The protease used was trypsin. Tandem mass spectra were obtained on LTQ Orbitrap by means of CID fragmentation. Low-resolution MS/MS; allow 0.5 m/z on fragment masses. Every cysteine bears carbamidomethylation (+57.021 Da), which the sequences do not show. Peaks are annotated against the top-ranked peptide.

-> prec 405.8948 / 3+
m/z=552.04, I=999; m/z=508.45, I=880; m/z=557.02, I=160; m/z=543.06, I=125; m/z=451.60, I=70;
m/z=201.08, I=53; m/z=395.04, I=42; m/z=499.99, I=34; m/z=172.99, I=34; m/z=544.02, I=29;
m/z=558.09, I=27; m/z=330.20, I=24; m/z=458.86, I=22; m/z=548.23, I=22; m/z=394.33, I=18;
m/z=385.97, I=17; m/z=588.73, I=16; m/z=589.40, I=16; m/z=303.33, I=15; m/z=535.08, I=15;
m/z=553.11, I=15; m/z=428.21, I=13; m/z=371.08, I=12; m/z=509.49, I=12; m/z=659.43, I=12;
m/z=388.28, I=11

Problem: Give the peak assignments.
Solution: a2 at 172.99 | b2 at 201.08 | y5^2+ at 330.20 | y6^2+ at 395.04 | y7^2+ at 451.60 | y8^2+ at 508.45 | y9-18^2+ at 543.06 | y9^2+ at 552.04 | b5 at 557.02 | b5 13C at 558.09

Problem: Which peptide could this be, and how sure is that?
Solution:
- ISNLENLEKR: confident, 99%

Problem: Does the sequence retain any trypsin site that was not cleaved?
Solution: Uncut after K9; total 1.